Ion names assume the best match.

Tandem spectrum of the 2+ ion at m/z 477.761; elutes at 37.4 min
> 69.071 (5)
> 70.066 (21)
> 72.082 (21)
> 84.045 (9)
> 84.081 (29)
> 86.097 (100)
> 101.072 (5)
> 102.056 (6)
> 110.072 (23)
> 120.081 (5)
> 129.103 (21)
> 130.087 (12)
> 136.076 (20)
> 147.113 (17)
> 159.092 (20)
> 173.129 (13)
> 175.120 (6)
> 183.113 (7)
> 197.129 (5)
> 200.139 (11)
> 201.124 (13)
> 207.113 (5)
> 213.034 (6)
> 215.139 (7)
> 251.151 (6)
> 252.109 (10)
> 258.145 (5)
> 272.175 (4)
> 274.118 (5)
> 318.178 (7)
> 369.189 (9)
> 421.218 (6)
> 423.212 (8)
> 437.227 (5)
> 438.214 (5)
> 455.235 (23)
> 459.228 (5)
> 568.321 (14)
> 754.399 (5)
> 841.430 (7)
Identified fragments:
84.081,immonium K-NH3
86.097,immonium L/I
110.072,immonium H
129.103,y1-H2O
130.087,y1-NH3
147.113,y1
159.092,immonium W
173.129,a2
183.113,b2-H2O
201.124,b2
251.151,IH internal
252.109,HN internal
274.118,SW internal
318.178,y3
369.189,b3-H2O
421.218,y7(2+)
437.227,y4-H2O
438.214,y4-NH3
455.235,y4
568.321,y5
754.399,y6
841.430,y7
ID: ISWIHNGK (near certain, 99%)
Mods: none; Molecular formula: C44H67N13O11; Theoretical neutral mass: 953.5083 Da; Intensity explained: 70%; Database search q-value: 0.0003; Residues the ladder does not order: N6-G7

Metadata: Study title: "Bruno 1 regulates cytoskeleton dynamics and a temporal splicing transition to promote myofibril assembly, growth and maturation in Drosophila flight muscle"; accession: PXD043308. Sample origin: Drosophila melanogaster. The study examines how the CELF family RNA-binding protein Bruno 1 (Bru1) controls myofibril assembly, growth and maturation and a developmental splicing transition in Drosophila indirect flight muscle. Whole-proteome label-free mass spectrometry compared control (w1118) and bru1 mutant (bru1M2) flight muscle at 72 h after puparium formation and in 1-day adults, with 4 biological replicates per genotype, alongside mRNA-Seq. Sample conditions: material: flight muscle. Proteolysis: trypsin. Note that the data were acquired on Q Exactive HF with HCD fragmentation.